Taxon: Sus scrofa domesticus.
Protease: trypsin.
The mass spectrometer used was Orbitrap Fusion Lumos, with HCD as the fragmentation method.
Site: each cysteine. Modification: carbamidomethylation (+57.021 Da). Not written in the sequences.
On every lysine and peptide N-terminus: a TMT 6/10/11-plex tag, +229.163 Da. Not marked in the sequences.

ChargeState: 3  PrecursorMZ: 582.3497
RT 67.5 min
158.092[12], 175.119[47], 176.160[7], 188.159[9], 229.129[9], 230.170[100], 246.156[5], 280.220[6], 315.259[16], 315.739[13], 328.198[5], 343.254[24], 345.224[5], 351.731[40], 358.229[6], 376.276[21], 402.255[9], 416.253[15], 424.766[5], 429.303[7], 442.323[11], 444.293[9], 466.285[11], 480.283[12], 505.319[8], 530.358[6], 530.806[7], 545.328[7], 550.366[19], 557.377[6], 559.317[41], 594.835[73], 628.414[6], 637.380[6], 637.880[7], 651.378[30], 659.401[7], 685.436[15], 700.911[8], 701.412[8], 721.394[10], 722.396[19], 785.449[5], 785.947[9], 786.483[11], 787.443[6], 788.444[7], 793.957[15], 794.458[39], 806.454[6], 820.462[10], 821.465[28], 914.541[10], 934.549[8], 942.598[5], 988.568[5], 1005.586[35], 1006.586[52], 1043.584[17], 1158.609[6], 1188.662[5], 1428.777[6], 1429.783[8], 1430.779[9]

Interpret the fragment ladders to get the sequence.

The precursor sits at m/z 582.3497 with charge 3+, so the neutral mass is 1744.027 Da.

Reading the y ions from the C-terminus, with water plus a proton (19.018) as the start:
y1 175.119: +156.101 = R
y2 246.156: +71.037 = A
y3 345.224: +99.068 = V
y4 444.293: +99.069 = V
y5 557.377: +113.084 = L/I
y6 628.414: +71.037 = A
y7 685.436: +57.022 = G
y8 786.483: +101.047 = T
y9 914.541: +128.058 = Q
y10 1043.584: +129.043 = E
y11 1158.609: +115.025 = D
Intact peptide (MH+) less the final y ion: 586.43 = K(+229.16) with the terminal +229.16

The matched peptide is KDEQTGAIVVAR, calculated mass 1744.025 Da. The steps do not tell L from I, so the letters chosen there are not shown by the ladders.

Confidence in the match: very strong
Fragment matches:
  230.17 tag ion
  594.84 b7^2
  175.12 y1
  559.32 b6^2
  351.73 b2^2
  651.38 b8^2
  1043.58 y10
  685.44 y7
  416.25 b3^2
  158.09 y1-NH3
  480.28 b4^2
  786.48 y8
  914.54 y9
  229.13 y2-NH3
  444.29 y4
  701.41 b9^2 iso1
  700.91 b9^2
  530.81 b5^2
  628.41 y6
  1158.61 y11
  557.38 y5
  328.20 y3-NH3
  345.22 y3
  246.16 y2
  1188.66 b7